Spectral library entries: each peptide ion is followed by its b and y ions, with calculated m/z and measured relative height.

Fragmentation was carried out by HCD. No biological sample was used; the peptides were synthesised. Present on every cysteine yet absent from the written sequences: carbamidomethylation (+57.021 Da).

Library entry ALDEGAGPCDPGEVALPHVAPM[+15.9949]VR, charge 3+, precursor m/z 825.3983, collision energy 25
175.119 51 = y1; 185.128 57 = b2; 300.155 138 = b3; 429.198 85 = b4
461.750 176 = y8++; 486.219 45 = b5; 518.276 84 = y4; 557.257 195 = b6
589.313 122 = y5; 614.278 131 = b7; 744.903 569 = y14++; 802.417 137 = y15++
882.432 54 = y16++; 922.493 361 = y8; 930.958 545 = y17++; 959.469 999 = y18++
986.388 81 = b10; 994.988 165 = y19++; 1023.498 250 = y20++; 1106.614 52 = y10
1145.533 60 = y22++; 1488.799 54 = y14

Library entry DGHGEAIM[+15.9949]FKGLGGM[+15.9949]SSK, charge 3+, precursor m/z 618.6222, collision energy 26
147.113 74 = y1; 161.092 14 = y3++; 234.145 59 = y2; 310.115 475 = b3
321.177 27 = y3; 367.136 102 = b4; 414.171 104 = b8++; 440.731 71 = y9++
496.179 109 = b5; 514.266 67 = y10++; 525.234 48 = y5; 551.753 75 = b10++
567.216 129 = b6; 582.255 236 = y6; 587.783 111 = y11++; 636.806 95 = b12++
644.325 28 = y12++; 665.316 27 = b13++; 679.844 163 = y13++; 680.300 233 = b7
693.827 20 = b14++; 695.339 99 = y7; 744.365 172 = y14++; 752.361 682 = y8
772.876 999 = y15++; 810.861 19 = b16++; 827.335 238 = b8; 854.377 50 = b17++
880.456 67 = y9; 974.404 187 = b9; 1027.524 70 = y10

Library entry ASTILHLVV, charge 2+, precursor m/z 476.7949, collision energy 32
118.086 997 = y1; 159.076 825 = b2; 217.155 348 = y2; 260.124 93 = b3
347.237 48 = y6++; 373.208 96 = b4; 467.298 529 = y4; 486.292 93 = b5
580.382 666 = y5; 623.351 760 = b6; 693.466 326 = y6; 736.435 999 = b7
794.513 307 = y7; 835.504 227 = b8; 881.545 165 = y8

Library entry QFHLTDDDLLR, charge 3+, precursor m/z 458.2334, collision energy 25
144.605 6 = y2++; 175.119 251 = y1; 201.147 61 = y3++; 207.100 4 = b3++
258.661 26 = y4++; 263.642 13 = b4++; 276.134 5 = b2; 288.203 999 = y2
314.166 24 = b5++; 316.174 29 = y5++; 371.680 25 = b6++; 373.688 10 = y6++
401.287 681 = y3; 413.193 135 = b3; 424.211 38 = y7++; 429.193 32 = b7++
480.753 14 = y8++; 486.707 41 = b8++; 516.314 550 = y4; 526.277 36 = b4
543.249 4 = b9++; 549.283 101 = y9++; 622.817 105 = y10++; 627.325 19 = b5
631.341 419 = y5; 742.352 22 = b6; 746.368 418 = y6; 847.416 274 = y7
857.379 18 = b7; 960.500 91 = y8; 972.406 70 = b8; 1085.490 5 = b9

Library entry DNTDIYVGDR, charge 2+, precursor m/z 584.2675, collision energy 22
175.119 45 = y1; 230.077 419 = b2; 290.146 31 = y2; 305.153 2 = y5++
331.125 172 = b3; 347.167 458 = y3; 361.695 10 = y6++; 419.209 2 = y7++
446.152 339 = b4; 446.236 344 = y4; 469.733 57 = y8++; 526.754 19 = y9++
559.236 230 = b5; 609.299 999 = y5; 722.383 281 = y6; 821.368 53 = b7
837.410 342 = y7; 878.389 6 = b8; 938.458 296 = y8; 993.416 2 = b9

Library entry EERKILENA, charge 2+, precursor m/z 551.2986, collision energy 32
204.098 611 = y2; 259.092 42 = b2; 328.690 38 = b5++; 333.140 116 = y3
385.232 81 = b6++; 415.194 110 = b3; 422.256 106 = y7++; 446.225 76 = y4
449.753 359 = b7++; 486.777 249 = y8++; 506.775 478 = b8++; 543.289 417 = b4
656.373 456 = b5; 769.457 640 = b6; 898.499 999 = b7; 1012.542 36 = b8

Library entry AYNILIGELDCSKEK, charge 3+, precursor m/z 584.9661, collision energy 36
147.113 84 = y1; 235.108 449 = b2; 246.145 8 = y4++; 276.155 63 = y2
326.160 19 = y5++; 349.151 391 = b3; 383.674 22 = y6++; 404.250 105 = y3
440.216 89 = y7++; 462.235 75 = b4; 491.282 154 = y4; 504.737 23 = y8++
533.248 242 = y9++; 575.319 17 = b5; 589.790 186 = y10++; 646.332 72 = y11++
651.313 370 = y5; 702.874 14 = y12++; 766.340 364 = y6; 879.424 343 = y7
1008.467 112 = y8; 1065.488 999 = y9; 1178.572 358 = y10; 1291.656 155 = y11

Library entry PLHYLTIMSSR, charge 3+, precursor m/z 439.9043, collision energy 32
175.119 139 = y1; 211.144 19 = b2; 240.615 19 = y4++; 256.137 30 = b4++
262.151 64 = y2; 297.157 8 = y5++; 312.679 27 = b5++; 348.203 309 = b3
349.183 522 = y3; 363.203 43 = b6++; 480.223 999 = y4; 511.266 220 = b4
593.308 300 = y5; 624.350 112 = b5; 694.355 210 = y6; 725.398 126 = b6
807.439 24 = y7; 838.482 10 = b7; 970.503 17 = y8